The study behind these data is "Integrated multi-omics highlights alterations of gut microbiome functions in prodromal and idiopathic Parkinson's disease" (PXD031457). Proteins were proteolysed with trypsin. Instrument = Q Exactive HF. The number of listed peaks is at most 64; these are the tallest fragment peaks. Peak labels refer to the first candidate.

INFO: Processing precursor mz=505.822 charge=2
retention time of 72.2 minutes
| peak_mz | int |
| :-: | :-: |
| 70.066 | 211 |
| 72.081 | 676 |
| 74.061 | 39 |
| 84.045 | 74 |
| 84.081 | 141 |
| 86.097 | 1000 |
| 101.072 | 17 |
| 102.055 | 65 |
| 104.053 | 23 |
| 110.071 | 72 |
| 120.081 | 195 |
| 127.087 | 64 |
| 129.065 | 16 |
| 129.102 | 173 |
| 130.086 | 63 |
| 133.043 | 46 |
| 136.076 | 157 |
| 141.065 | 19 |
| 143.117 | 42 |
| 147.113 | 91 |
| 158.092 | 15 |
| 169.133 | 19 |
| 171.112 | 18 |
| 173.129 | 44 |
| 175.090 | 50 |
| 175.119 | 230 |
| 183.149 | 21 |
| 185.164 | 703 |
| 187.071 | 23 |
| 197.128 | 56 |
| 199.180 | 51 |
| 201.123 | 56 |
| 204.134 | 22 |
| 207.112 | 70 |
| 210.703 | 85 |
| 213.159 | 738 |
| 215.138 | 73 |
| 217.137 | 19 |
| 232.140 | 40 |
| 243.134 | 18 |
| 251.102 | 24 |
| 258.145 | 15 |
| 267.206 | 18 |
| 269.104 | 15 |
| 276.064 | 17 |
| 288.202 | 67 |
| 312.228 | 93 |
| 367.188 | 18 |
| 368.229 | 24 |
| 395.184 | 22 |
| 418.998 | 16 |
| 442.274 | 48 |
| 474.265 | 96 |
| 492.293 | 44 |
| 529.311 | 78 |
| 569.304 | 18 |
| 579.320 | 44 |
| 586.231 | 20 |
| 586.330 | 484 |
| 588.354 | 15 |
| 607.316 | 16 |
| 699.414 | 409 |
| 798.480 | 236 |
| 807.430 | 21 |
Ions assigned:
mz,ion
175.119,y1+
288.202,y2+
442.274,y4+
529.311,y5+
586.330,y6+
699.414,y7+
798.480,y8+
213.159,b2+
312.228,b3+
158.092,y1-NH3+
368.229,y3-NH3+
569.304,y6-NH3+
185.164,a2+
143.117,internal-LG-CO
171.112,internal-LG
258.145,internal-LGS
70.066,imm(P)
72.081,imm(V)
86.097,imm(L/I)
Assignment: VLVLGSGPIR
Conf.: 0.75
Close rivals: VLVIGSGPIR (0.20)
The sequence fits with Ile and with Leu.
Neutral mass: 1009.629 Da